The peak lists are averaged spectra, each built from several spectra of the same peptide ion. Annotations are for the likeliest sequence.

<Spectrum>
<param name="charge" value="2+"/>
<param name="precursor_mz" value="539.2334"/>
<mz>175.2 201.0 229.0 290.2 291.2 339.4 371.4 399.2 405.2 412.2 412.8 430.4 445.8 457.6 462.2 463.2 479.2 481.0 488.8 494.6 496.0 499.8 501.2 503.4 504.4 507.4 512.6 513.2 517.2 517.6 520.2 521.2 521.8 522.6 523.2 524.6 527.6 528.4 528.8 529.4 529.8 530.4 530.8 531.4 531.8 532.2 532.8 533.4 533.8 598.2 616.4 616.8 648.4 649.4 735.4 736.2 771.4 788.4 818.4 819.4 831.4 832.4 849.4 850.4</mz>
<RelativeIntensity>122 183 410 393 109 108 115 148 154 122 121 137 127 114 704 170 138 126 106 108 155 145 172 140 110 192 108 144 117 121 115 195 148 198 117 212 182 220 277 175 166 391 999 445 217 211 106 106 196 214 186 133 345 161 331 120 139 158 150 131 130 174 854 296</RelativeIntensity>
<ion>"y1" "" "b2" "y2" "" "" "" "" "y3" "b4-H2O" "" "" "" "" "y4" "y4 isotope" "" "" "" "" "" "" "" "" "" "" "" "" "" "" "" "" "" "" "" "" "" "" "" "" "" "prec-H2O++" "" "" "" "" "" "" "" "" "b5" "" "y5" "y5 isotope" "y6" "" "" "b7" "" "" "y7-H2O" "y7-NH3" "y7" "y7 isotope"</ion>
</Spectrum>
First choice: VENSWGDDR
Confidence: 99%
Molecular formula: C44H64N14O18
Monoisotopic mass: 1076.4523 Da
Explained intensity: 38%
Order not shown by the fragments: V1-E2

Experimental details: The sample under study is from Danio rerio. Note that fragmentation was by CID. The fragment scans are low resolution (about ±0.5 m/z).